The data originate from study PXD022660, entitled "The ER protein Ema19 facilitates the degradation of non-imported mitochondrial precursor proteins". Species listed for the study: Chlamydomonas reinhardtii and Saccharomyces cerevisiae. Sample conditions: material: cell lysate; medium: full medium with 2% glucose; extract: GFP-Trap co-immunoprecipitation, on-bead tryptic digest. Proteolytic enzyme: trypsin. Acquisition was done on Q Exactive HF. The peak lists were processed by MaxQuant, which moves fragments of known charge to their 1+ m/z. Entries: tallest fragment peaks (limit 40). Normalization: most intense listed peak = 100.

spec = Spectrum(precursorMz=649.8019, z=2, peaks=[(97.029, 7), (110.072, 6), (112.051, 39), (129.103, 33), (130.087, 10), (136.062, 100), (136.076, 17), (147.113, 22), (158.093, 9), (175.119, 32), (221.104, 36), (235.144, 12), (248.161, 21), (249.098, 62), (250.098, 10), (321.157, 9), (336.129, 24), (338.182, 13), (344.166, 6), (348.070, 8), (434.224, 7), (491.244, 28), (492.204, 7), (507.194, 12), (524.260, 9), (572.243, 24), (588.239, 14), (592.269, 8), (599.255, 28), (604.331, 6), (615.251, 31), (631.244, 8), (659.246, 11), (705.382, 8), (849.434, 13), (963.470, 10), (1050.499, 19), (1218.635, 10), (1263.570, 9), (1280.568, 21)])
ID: (pyro)-QHSNGSTIGGETK (prob. 99%)
Modified residues: cyclisation to pyroglutamate on the N-terminus
Explained intensity: 42%
Backbone bonds with an ion: 10 of 12
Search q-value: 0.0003
Protein match: 5'-3' exoribonuclease 1 (XRN1, P22147)
Position in protein: 1478-1490
Species: Saccharomyces cerevisiae
Measured neutral mass: 1297.589 Da
Order not fixed by the main ion series: Q1-H2, G10-E11
Identified fragments: 249.098 (b(2)), 221.104 (a(2)), 129.103 (y(1)-H2O), 491.244 (y(5)), 336.129 (b(3)), 147.113 (y(1)), 248.161 (y(2)), 1050.499 (y(11)), 849.434 (y(9)), 507.194 (b(5)), 130.087 (y(1)-NH3), 963.470 (y(10)), 705.382 (y(7)), 434.224 (y(4)), 110.072 (immonium H), 604.331 (y(6))